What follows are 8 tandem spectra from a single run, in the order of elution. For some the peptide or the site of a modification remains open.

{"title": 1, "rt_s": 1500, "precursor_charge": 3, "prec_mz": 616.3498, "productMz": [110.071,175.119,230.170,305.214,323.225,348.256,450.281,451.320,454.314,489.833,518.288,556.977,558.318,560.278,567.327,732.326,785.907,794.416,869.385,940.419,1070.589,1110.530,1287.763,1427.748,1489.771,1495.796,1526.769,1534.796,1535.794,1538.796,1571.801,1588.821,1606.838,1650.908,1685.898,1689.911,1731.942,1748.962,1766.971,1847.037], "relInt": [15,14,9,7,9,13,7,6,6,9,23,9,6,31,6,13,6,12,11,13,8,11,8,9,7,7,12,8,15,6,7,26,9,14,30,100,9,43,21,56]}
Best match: (+304.21)-K(+304.21)AVAHGDGEAQR, 99%
Mods: a TMTpro tag on the N-terminus and a TMTpro tag on K1
Molecular formula: C66[13C]14H133N21[15N]4O24
Calculated mass: 1846.0306 Da
Explained intensity: 31%
Annotation:
1847.037,precursor
560.278,y5
110.071,immonium H
175.119,y1
732.326,y7
940.419,y9
869.385,y8
1110.530,y11
489.833,b4(2+)
1287.763,b7
305.214,whole tag
454.314,b3(2+)

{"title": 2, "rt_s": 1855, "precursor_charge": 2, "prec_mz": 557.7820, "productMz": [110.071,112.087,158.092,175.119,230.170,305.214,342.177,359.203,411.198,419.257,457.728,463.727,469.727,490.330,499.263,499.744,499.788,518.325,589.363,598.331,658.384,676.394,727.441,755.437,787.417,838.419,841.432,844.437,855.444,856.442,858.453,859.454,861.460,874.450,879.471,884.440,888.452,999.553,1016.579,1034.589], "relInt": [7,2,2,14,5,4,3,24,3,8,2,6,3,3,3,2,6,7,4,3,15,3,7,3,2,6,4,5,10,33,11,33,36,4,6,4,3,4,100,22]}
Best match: (+304.21)-NVAS(+79.97)PSR, 99%
Mods: a TMTpro tag on the N-terminus and phosphorylation on S4
Molecular formula: C37[13C]7H77N12[15N]2O17P
Calculated mass: 1113.5504 Da
Explained intensity: 23%
Annotation:
359.203,y3
658.384,b4-98
175.119,y1
419.257,b1
518.325,b2
305.214,whole tag
589.363,b3
755.437,b5-98
598.331,y6-98
342.177,y3-17
490.330,a2
499.263,y5-98
158.092,y1-17
112.087,immonium R-17

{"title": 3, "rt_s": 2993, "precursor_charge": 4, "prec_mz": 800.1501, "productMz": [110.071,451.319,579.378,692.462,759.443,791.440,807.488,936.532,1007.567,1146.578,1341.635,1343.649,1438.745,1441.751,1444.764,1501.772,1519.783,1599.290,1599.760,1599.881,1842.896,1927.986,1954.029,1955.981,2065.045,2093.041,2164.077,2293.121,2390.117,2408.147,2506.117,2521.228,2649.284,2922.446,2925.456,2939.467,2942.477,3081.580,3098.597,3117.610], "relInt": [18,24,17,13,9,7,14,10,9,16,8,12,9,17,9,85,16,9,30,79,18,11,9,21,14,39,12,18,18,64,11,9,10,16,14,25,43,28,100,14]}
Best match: (+304.21)-RTQS(+79.97)SGQDGRPQEELHAEDLQK(+304.21), 40%; (+304.21)-RTQSS(+79.97)GQDGRPQEELHAEDLQK(+304.21), 30%; (+304.21)-RT(+79.97)QSSGQDGRPQEELHAEDLQK(+304.21), 20%
Localization is not certain.
Annotation for the first candidate:
2408.147,b19-98
2093.041,b16-98
451.319,y1
1955.981,b15-98
110.071,immonium H
2293.121,b18-98
1842.896,b14-98
579.378,y2
1146.578,b8-98
807.488,y4
692.462,y3
2164.077,b17-98
2506.117,b19
936.532,y5
2649.284,b21-98
1007.567,y6
1954.029,y14
1599.290,precursor(2+)
759.443,b4-98
2521.228,b20-98

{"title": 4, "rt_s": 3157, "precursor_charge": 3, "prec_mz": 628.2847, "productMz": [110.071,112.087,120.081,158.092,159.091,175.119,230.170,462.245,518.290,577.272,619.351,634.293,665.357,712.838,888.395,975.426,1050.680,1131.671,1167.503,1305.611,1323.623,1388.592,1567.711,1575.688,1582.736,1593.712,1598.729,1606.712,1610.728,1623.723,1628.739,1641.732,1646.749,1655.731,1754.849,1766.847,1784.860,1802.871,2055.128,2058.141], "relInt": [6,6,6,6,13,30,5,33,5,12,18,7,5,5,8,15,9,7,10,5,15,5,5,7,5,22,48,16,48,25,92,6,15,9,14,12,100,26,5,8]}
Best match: (+304.21)-GSS(+79.97)FQSGRDDTWR, 65%; (+304.21)-GS(+79.97)SFQSGRDDTWR, 35%
Localization is not certain.
Annotation for the first candidate:
1610.728,b12-98
462.245,y3
175.119,y1
1323.623,b10-98
975.426,y8-17
159.091,immonium W
577.272,y4
888.395,y7-17
634.293,y10(2+)
120.081,immonium F
112.087,immonium R-17
158.092,y1-17
712.838,b11-98(2+)
518.290,b3-98
665.357,b4-98

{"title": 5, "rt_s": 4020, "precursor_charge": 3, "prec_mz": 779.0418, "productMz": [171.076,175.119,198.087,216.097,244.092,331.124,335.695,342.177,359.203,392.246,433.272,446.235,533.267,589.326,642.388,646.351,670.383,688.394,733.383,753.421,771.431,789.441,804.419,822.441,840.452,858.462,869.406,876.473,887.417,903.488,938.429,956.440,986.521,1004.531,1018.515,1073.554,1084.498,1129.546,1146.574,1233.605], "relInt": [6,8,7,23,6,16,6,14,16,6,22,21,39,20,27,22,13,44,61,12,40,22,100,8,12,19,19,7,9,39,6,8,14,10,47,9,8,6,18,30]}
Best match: (+304.21)-QS(+79.97)SVTSQSQDVASLSSPSR, 50%; (+304.21)-QSS(+79.97)VTSQSQDVASLSSPSR, 50%
Localization is not certain.
Annotation for the first candidate:
804.419,y8
733.383,y7
1018.515,y10
688.394,b4-98
533.267,y5
903.488,y9
1233.605,y12
216.097,internal SQ
789.441,b5-98
433.272,b1
646.351,y6
446.235,y4
589.326,b3-98
869.406,b5-18
1146.574,y11
331.124,internal SQD
359.203,y3
342.177,y3-17
1004.531,b7-98
887.417,b5
956.440,b6-18
175.119,y1
1084.498,b7-18
198.087,internal SQ-18
876.473,b6-98
244.092,internal QD
1129.546,y11-17

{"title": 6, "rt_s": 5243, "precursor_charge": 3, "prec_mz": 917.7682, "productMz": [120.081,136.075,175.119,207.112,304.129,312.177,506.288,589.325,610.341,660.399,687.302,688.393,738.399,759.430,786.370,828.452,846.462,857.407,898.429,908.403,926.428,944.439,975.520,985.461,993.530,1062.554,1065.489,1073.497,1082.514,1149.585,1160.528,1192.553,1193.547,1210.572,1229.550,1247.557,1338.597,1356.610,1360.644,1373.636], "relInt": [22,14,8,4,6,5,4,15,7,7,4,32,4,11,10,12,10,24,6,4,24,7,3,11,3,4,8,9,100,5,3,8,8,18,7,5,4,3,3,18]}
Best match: (+304.21)-SNT(+79.97)VASFSSLYQPSC(+57.02)QGQLHR, 95%
Mods: a TMTpro tag on the N-terminus, phosphorylation on T3 and carbamidomethylation on C15
Molecular formula: C108[13C]7H181N32[15N]2O40PS
Calculated mass: 2750.2808 Da
Explained intensity: 88%
Annotation:
1082.514,y9
688.393,b4-98
926.428,b6-18
857.407,b5
120.081,immonium F
1373.636,y11
1210.572,y10
589.325,b3-98
136.075,immonium Y
759.430,b5-98
985.461,y8
846.462,b6-98
786.370,b4
1073.497,b7-18
1193.547,y10-17
1065.489,y9-17
175.119,y1
1192.553,y10-18
944.439,b6
610.341,y5
898.429,y7
1247.557,b9-18
312.177,y2
506.288,b2
738.399,y6
687.302,b3
1356.610,y11-17
1360.644,b10-18
1160.528,b8-18
993.530,b7-98

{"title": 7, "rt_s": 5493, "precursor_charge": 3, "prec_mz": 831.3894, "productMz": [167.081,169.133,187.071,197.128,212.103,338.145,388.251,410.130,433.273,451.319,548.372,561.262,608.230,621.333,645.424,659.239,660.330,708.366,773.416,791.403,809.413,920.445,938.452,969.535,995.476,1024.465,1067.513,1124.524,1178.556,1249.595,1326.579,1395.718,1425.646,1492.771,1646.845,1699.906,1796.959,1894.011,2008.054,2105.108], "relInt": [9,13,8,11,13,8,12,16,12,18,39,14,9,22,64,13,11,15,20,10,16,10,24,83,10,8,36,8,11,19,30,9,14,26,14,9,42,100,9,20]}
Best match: (+304.21)-QMGSTEGESDVPVLVTSES(+79.97)R, 55%; (+304.21)-QMGSTEGESDVPVLVTS(+79.97)ESR, 30%; (+304.21)-QMGSTEGESDVPVLVT(+79.97)SESR, 15%
Localization is not certain.
Annotation for the first candidate:
969.535,y9-98
1067.513,y9
1326.579,b10
938.452,b6
621.333,b3
773.416,y7-98
809.413,b5
708.366,b4
561.262,y5-98
1425.646,b11
659.239,y5
169.133,internal VP-28
433.273,b1
197.128,internal VP
660.330,y6-98
920.445,b6-18
791.403,b5-18
995.476,b7
187.071,internal EG
1124.524,b8

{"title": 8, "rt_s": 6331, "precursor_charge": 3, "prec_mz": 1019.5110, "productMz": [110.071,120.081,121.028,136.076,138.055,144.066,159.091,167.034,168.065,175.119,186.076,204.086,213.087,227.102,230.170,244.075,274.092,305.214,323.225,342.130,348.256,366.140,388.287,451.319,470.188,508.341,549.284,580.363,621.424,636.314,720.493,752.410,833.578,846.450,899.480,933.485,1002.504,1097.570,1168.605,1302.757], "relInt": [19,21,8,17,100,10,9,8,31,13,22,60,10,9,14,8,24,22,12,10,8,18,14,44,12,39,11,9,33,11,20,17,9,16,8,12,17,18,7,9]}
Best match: (+304.21)-EDSPLSS(+79.97)PSSQPGTPDEQLVLGK(+304.21), 75%; (+304.21)-EDSPLSSPSSQPGT(+79.97)PDEQLVLGK(+304.21), 10%; (+304.21)-EDSPLSSPS(+79.97)SQPGTPDEQLVLGK(+304.21), 5%; (+304.21)-EDSPLSSPSS(+79.97)QPGTPDEQLVLGK(+304.21), 5%
Localization is not certain.
Annotation for the first candidate:
451.319,y1
508.341,y2
621.424,y3
305.214,whole tag
720.493,y4
1002.504,b7-98
846.450,b5
933.485,b6
470.188,internal PDEQ
636.314,b3
549.284,b2
342.130,internal PDE
833.578,y5
1302.757,y9

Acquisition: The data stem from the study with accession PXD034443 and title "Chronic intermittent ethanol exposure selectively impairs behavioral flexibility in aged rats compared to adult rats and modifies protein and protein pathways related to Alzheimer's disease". Sample organism: Rattus norvegicus. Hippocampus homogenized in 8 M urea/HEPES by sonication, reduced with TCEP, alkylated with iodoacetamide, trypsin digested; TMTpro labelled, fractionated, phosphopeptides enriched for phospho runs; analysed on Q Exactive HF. Conditions of this sample: material: hippocampus; time: aged (70 weeks old at start); extract: phosphopeptide enrichment; tmt mix: ethanol gavage and water gavage rats; fraction: 4. The protein sample was treated with trypsin for digestion. The instrument used was Q Exactive HF.